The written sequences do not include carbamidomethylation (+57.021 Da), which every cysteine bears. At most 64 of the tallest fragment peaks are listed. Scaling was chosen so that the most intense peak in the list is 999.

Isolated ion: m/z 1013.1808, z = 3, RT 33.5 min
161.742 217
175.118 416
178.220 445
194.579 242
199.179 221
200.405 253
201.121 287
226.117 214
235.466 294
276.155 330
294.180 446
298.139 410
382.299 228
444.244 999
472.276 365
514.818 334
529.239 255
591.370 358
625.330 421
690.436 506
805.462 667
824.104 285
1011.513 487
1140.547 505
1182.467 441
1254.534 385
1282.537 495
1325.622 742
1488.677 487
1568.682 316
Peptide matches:
* RAIHLVDKLNFQNYGQEGESIYSISR | fairly confident
Mods: none
Chemical formula: C134H209N39O42
Monoisotopic mass: 3036.5417 Da
Precursor error: -7.0 ppm
Explained intensity: 43%
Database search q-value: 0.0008
Protein match: Kynurenine 3-monooxygenase (kmo, A5FMP6)
Residues: 80-105
Order not shown by the fragments: R1-L5, K8-N13, G15-Q16, G18-I21, Y22-S25
Fragment assignments: y_1 = 175.118, int. SI = 201.121, b_9-18(2+) = 514.818, b_5 = 591.370, y_5 = 625.330, b_6 = 690.436, b_7 = 805.462, y_9 = 1011.513, y_10 = 1140.547, y_12 = 1325.622, y_13 = 1488.677

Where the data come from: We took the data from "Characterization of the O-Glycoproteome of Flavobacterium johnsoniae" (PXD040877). The sample material stems from Flavobacterium johnsoniae UW101. Experimental condition: strain: UW101; material: soluble fraction; extract: SDS-PAGE gel bands, trypsin digest. Proteolytic enzyme: trypsin. What were the spectra measured on? Orbitrap Fusion Lumos.